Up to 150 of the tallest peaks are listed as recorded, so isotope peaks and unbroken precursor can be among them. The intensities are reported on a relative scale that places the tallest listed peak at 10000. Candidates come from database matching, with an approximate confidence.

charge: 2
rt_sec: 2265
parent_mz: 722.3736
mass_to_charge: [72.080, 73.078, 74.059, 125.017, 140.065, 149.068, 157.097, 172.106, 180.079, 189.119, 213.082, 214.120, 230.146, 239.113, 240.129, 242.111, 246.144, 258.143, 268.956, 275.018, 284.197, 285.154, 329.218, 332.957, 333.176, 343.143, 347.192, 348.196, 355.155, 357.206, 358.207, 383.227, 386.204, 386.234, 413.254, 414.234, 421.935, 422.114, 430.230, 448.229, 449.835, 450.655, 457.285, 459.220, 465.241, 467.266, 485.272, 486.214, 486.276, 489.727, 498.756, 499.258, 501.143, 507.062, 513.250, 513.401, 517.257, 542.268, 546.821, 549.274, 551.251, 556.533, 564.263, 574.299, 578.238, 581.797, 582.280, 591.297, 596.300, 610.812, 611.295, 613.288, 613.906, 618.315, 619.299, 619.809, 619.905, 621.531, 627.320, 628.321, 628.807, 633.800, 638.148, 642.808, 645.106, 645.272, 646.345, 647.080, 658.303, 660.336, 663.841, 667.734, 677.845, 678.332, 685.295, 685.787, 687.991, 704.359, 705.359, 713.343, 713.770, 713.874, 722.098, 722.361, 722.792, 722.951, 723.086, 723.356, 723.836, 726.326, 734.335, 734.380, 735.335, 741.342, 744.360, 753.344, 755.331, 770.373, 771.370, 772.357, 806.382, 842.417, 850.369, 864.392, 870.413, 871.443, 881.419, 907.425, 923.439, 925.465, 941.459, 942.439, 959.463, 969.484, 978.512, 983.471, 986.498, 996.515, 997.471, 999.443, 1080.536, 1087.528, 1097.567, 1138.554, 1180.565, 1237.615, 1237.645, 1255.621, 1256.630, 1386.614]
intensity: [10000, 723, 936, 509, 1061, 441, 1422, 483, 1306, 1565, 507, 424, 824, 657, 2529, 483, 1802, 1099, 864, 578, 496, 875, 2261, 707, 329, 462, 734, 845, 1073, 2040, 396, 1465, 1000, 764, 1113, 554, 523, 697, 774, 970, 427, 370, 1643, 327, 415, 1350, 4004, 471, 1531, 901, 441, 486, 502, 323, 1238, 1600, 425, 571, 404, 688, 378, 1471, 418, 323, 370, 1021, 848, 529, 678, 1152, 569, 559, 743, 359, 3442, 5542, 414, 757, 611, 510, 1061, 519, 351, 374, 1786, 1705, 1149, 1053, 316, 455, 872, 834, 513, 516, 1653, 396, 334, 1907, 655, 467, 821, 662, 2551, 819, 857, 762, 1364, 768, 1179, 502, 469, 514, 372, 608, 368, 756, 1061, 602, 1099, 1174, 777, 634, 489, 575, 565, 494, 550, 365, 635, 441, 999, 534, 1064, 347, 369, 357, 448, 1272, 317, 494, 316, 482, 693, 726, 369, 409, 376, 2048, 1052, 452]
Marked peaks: 72.080 [imm. V], 74.059 [imm. T], 189.119 [y2], 214.120 [internal GVG], 230.146 [a3], 240.129 [b3-18], 246.144 [y3], 258.143 [b3], 285.154 [internal GVGA], 329.218 [a4], 347.192 [y4], 357.206 [b4], 358.207 [b4 iso1], 414.234 [b5], 430.230 [y5-18], 467.266 [b6-18], 485.272 [b6], 486.276 [b6 iso1], 713.874 [prec-17(2+)], 734.380 [y8], 925.465 [b10], 941.459 [y10-18], 942.439 [y10-17], 959.463 [y10], 978.512 [b11-18], 996.515 [b11], 1080.536 [b12-17], 1087.528 [y12], 1097.567 [b12], 1237.615 [b14-18], 1255.621 [b14], 1256.630 [b14 iso1]
Candidate: VTGVGAPQQSATTGVA
Confidence: 99%
Other candidates: n/a
PTMs: none | Explained intensity: 32% | Backbone bonds with an ion: 10 of 15 | Measured neutral mass: 1442.733 Da | Stretches of unproven order: V1-G3, P7-Q8, Q9-S10, V15-A16

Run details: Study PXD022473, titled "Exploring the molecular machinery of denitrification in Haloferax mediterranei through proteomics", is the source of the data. Material from Haloferax mediterranei ATCC 33500 was analysed. The sample: strain: R-4 (ATCC 33500); material: membrane fraction (detergent micelles); genotype: wild type; treatment: anaerobic with 50 mM nitrate (denitrifying); time: 6 days anaerobic incubation; medium: 20% salt water with 0.5% yeast extract; extract: Triton X-100 solubilised membrane proteins; method: reversed-phase peptide LC, positive ESI QTOF, Auto MS/MS. Proteins were subjected to digestion with trypsin. Note that fragmentation was by CID.